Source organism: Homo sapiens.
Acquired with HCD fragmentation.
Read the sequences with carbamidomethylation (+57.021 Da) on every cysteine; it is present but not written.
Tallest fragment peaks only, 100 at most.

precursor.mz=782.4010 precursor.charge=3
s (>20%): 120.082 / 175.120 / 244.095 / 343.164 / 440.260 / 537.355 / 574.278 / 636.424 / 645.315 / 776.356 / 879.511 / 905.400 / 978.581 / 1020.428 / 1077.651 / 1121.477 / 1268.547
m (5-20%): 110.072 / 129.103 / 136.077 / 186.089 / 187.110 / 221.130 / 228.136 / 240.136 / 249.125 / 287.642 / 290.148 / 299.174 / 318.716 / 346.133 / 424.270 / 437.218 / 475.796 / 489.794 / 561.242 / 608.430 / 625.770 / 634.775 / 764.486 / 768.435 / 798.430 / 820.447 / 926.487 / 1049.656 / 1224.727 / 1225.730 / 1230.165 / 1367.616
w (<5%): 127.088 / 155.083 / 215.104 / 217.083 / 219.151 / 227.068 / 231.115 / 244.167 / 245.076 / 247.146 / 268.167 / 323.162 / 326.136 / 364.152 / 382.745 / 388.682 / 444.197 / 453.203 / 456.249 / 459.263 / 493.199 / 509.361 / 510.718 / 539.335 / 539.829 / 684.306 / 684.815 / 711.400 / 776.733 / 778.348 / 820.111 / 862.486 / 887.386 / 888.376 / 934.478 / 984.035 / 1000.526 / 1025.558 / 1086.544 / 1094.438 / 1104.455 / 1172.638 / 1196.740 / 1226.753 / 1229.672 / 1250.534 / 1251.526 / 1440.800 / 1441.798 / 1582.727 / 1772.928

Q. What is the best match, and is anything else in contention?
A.
  RGPLLVQDVVFTDEMAHFDR: 99%

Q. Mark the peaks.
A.
879.511 → b8
978.581 → b9
1268.547 → y10
1121.477 → y9
1077.651 → b10
120.082 → imm(F)
537.355 → b5
636.424 → b6
1020.428 → y8
645.315 → y5
574.278 → y4
244.095 → int. QD
776.356 → y6
905.400 → y7
175.120 → y1
440.260 → b8²⁺
343.164 → int. VQD
1367.616 → y11
110.072 → imm(H)
437.218 → y3
489.794 → b9²⁺
634.775 → y10²⁺
1049.656 → a10
561.242 → y9²⁺
764.486 → b7
424.270 → b4
287.642 → y4²⁺
318.716 → b6²⁺
228.136 → int. VQ
1225.730 → b11 isotope
1224.727 → b11
187.110 → int. DV-CO
608.430 → a6
290.148 → y2
249.125 → int. FT
221.130 → int. FT-CO
625.770 → y10-H2O²⁺
862.486 → b8-NH3
155.083 → int. GP
510.718 → y8²⁺
219.151 → int. VF-CO
1251.526 → y10-NH3
887.386 → y7-H2O
684.306 → y11²⁺
1250.534 → y10-H2O
268.167 → int. GPL
453.203 → y7²⁺
382.745 → b7²⁺
509.361 → a5
444.197 → y7-H2O²⁺
776.733 → prec-NH3³⁺
493.199 → int. FTDE
364.152 → int. FTD
127.088 → int. GP-CO
323.162 → y5²⁺
1441.798 → b13 isotope
1440.800 → b13
456.249 → int. LVQD
217.083 → int. TD
215.104 → int. DV
388.682 → y6²⁺
247.146 → int. VF
1104.455 → y9-NH3
888.376 → y7-NH3
231.115 → int. FT-H2O